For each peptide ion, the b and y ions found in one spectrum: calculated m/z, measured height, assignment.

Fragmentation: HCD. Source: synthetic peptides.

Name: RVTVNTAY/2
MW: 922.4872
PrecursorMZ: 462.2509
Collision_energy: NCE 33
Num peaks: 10
182.0812 98 y_1
253.1183 14 y_2
256.1768 4 b_2
285.6715 6 b_5 2+
336.1954 12 b_6 2+
357.2245 19 b_3
456.2929 53 b_4
570.3358 83 b_5
671.3835 100 b_6
742.4206 52 b_7

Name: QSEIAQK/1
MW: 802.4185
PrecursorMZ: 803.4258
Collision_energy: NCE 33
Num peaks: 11
147.1128 19 y_1
216.0979 35 b_2
275.1714 40 y_2
345.1405 81 b_3
346.2085 100 y_3
458.2245 33 b_4
459.2926 50 y_4
529.2617 22 b_5
588.3351 13 y_5
657.3203 15 b_6
675.3672 8 y_6

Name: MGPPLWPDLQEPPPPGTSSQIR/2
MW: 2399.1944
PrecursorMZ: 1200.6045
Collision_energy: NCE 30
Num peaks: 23
175.1190 4 y_1
286.1220 7 b_3
416.2616 1 y_3
496.2588 19 b_5
503.2936 2 y_4
568.8066 5 y_11 2+
590.3256 2 y_5
682.3381 45 b_6
779.3909 1 b_7
845.4476 5 y_8
942.5003 12 y_9
952.9787 4 y_17 2+
1007.5019 2 b_9
1039.5531 14 y_10
1106.5735 24 y_20 2+
1135.5604 2 b_10
1136.6058 100 y_11
1264.6030 5 b_11
1265.6484 12 y_12
1393.7070 4 y_13
1506.7911 5 y_14
1718.8708 28 y_16
1904.9501 1 y_17

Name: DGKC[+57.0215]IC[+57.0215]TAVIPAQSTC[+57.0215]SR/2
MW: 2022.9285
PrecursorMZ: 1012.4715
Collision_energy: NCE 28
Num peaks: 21
175.1190 3 y_1
262.1510 1 y_2
301.1506 4 b_3
461.1813 13 b_4
523.2293 2 y_4
574.2654 14 b_5
610.2614 5 y_5
734.2960 6 b_6
738.3199 2 y_6
809.3571 3 y_7
835.3437 4 b_7
906.4098 100 y_8
926.4473 4 y_16 2+
954.9581 8 y_17 2+
1005.4492 13 b_9
1019.4938 30 y_9
1118.5623 35 y_10
1189.5994 12 y_11
1290.6471 8 y_12
1450.6777 11 y_13
1563.7617 3 y_14

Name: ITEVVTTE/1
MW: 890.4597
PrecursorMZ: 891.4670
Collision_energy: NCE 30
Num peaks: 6
215.1390 24 b_2
249.1081 24 y_2
344.1816 95 b_3
350.1558 12 y_3
443.2500 100 b_4
542.3184 23 b_5

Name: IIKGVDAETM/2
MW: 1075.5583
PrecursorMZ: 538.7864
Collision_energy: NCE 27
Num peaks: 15
150.0583 64 y_1
227.1754 20 b_2
251.1060 100 y_2
355.2704 3 b_3
380.1486 2 y_3
412.2918 4 b_4
413.7371 11 b_8 2+
464.2609 17 b_9 2+
511.3603 12 b_5
626.3872 13 b_6
697.4243 16 b_7
826.4669 73 b_8
850.3975 46 y_8
927.5146 34 b_9
963.4816 9 y_9

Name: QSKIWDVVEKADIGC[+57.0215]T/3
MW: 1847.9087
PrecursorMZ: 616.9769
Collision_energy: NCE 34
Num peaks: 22
120.0655 100 y_1
216.0979 10 b_2
280.0962 41 y_2
337.1176 4 y_3
344.1928 13 b_3
379.6952 7 b_6 2+
429.2294 4 b_7 2+
450.2017 2 y_4
457.2769 29 b_4
543.2849 20 b_9 2+
607.3324 2 b_10 2+
642.8510 3 b_11 2+
643.3562 15 b_5
700.3644 10 b_12 2+
758.3832 27 b_6
764.3607 10 y_7
785.4172 6 b_14 2+
857.4516 17 b_7
893.4033 16 y_8
956.5200 7 b_8
992.4717 9 y_9
1085.5626 9 b_9

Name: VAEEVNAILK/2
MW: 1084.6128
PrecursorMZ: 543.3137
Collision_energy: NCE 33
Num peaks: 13
147.1128 93 y_1
171.1128 53 b_2
260.1969 100 y_2
300.1554 12 b_3
373.2809 71 y_3
429.1980 8 b_4
444.3181 10 y_4
528.2664 6 b_5
558.3610 31 y_5
657.4294 31 y_6
786.4720 41 y_7
915.5146 68 y_8
986.5517 47 y_9

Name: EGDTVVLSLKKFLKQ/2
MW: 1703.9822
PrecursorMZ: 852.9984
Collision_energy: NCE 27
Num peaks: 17
147.0764 65 y_1
275.1714 19 y_2
403.1460 9 b_4
502.2144 14 b_5
535.3239 9 y_4
601.2828 9 b_6
663.4188 9 y_5
714.3668 9 b_7
715.9163 7 b_13 2+
759.9663 9 y_13 2+
779.9638 100 b_14 2+
791.5138 12 y_6
991.6299 30 y_8
1104.7140 26 y_9
1203.7823 28 y_10
1317.7413 12 b_12
1430.8253 16 b_13

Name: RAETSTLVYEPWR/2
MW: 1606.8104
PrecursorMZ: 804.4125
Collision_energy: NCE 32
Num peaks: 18
175.1190 45 y_1
357.1881 14 b_3
429.7376 4 b_8 2+
458.2510 90 y_3
545.2678 8 b_5
646.3155 5 b_6
750.3569 8 y_5
759.3995 13 b_7
849.4254 8 y_6
858.4680 17 b_8
962.5094 5 y_7
1021.5313 17 b_9
1063.5571 4 y_8
1150.5891 100 y_9
1251.6368 17 y_10
1380.6794 13 y_11
1433.7059 11 b_12
1451.7166 28 y_12

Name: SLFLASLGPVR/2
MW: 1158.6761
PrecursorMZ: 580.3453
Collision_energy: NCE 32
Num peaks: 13
175.1190 7 y_1
201.1234 38 b_2
348.1918 43 b_3
371.2401 7 y_3
428.2616 47 y_4
461.2758 9 b_4
532.3130 5 b_5
541.3456 35 y_5
619.3450 2 b_6
628.3777 86 y_6
699.4148 100 y_7
812.4988 57 y_8
959.5673 54 y_9